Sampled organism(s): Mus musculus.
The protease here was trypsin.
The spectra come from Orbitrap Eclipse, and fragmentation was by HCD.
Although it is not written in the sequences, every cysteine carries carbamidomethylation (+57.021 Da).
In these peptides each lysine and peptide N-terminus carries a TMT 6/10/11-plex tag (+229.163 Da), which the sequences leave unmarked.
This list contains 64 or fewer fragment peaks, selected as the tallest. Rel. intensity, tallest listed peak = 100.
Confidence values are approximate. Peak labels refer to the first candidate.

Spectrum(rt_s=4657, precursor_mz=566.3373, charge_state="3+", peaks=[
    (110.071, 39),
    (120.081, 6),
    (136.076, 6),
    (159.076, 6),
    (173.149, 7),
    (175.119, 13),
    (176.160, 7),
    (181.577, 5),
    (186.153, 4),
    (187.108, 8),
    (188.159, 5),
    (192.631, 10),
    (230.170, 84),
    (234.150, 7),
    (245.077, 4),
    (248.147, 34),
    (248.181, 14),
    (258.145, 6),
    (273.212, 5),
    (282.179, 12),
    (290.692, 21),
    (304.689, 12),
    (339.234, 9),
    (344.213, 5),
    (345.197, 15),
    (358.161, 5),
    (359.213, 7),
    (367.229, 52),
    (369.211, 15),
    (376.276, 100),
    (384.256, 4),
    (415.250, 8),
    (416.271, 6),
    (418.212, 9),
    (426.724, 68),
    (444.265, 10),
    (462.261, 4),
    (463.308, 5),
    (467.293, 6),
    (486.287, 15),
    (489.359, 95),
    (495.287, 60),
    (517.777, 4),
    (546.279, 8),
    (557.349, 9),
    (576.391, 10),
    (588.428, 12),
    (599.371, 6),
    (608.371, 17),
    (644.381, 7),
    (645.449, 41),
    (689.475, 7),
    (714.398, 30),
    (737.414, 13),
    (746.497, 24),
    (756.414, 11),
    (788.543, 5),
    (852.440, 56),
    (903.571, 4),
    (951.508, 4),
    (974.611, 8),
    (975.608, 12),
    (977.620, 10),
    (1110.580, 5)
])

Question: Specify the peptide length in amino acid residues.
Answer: Number of residues: 11.

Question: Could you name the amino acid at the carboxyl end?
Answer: Lysine, i.e. K.

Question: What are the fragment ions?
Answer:
| m/z | ion |
|---|---|
| 110.071 | imm. H |
| 159.076 | int(TG) |
| 230.170 | cleaved tag |
| 245.077 | int(ED) |
| 248.147 | b(2)++ |
| 258.145 | int(VTG) |
| 304.689 | b(3)++ |
| 339.234 | a(1) |
| 358.161 | int(LED) |
| 367.229 | b(1) |
| 369.211 | b(4)++ |
| 376.276 | y(1) |
| 418.212 | b(5)-NH3++ |
| 426.724 | b(5)++ |
| 444.265 | y(10)+++ |
| 467.293 | a(2) |
| 489.359 | y(2) |
| 495.287 | b(2) |
| 517.777 | b(7)-H2O++ |
| 588.428 | y(3) |
| 608.371 | b(3) |
| 645.449 | y(4) |
| 737.414 | b(4) |
| 746.497 | y(5) |
| 852.440 | b(5) |
| 951.508 | b(6) |

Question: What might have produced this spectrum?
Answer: HQLEDVTGVLK (secure)